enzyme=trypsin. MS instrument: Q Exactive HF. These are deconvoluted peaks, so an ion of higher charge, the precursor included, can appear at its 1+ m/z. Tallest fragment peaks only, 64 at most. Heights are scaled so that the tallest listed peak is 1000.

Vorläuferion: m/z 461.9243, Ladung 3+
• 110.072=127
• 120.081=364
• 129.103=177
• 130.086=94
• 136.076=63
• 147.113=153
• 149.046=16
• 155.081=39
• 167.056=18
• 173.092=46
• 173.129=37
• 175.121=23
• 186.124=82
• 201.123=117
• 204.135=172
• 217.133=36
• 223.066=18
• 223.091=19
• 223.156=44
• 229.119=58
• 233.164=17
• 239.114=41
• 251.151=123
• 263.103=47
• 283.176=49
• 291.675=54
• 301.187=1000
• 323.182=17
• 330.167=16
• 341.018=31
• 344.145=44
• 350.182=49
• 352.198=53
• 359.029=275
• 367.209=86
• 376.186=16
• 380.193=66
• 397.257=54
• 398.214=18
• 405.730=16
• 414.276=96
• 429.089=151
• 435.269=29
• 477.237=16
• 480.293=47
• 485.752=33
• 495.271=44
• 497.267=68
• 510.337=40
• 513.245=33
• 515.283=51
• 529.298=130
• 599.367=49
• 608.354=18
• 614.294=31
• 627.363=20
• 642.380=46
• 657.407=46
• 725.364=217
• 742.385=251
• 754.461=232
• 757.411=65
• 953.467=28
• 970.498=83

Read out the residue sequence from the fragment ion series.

For precursor m/z 461.9243 and charge 3+: neutral mass 1382.751 Da.

y-ion ladder, read starting at the C-terminus, from H2O plus a proton (19.018):
y1 147.113: +128.095 = K
y2 204.135: +57.022 = G
y3 301.187: +97.052 = P
y5 529.298: +228.111 = a gap, perhaps D + L/I, or E + V, or M + P
y6 642.380: +113.082 = L/I
y7 757.411: +115.031 = D
Last y ion to MH+: 626.35 = unidentified residues

b ladder from the N-terminus, baseline proton = 1.007:
b? 367.209: +366.202 = unidentified residues
b? 480.293: +113.084 = L/I
b? 627.363: +147.070 = F
b? 742.385: +115.022 = D
b? 970.498: +228.113 = a gap, perhaps D + L/I, or E + V, or M + P

Across the two ladders, b 970.498 to the complement of y 529.298: 115.03 = D
Across the two ladders, b 970.498 to the complement of y 301.187: 113.08 = L/I

Putting the steps together: [366.202 Da]LFDLDLPGK. This is not a full sequence. Each L may be isoleucine.

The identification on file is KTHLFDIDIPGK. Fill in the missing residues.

KTH weighs 366.202, for the gap of 366.202.
Its calculated mass is 1382.756 Da, and the precursor gives 1382.751.

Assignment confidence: near certain
Fragment ions: immonium H at 110.07, immonium F at 120.08, y1-H2O+ at 129.10, y1-NH3+ at 130.09, y1+ at 147.11, int(PG) at 155.08, y2-H2O+ at 186.12, int(DI-CO) at 201.12, y2+ at 204.14, int(HL-CO) at 223.16, int(DI) at 229.12, int(TH) at 239.11, int(HL) at 251.15, int(FD) at 263.10, y3-H2O+ at 283.18, y3+ at 301.19, int(DID) at 344.15, b3-NH3+ at 350.18, int(THL) at 352.20, b3+ at 367.21, int(LFD) at 376.19, b8-NH3++ at 477.24, b4+ at 480.29, b8++ at 485.75, int(HLFD) at 513.25, y5+ at 529.30, a5+ at 599.37, b5+ at 627.36, y6+ at 642.38, b6-NH3+ at 725.36, b6+ at 742.39, y7+ at 757.41, b8-NH3+ at 953.47, b8+ at 970.50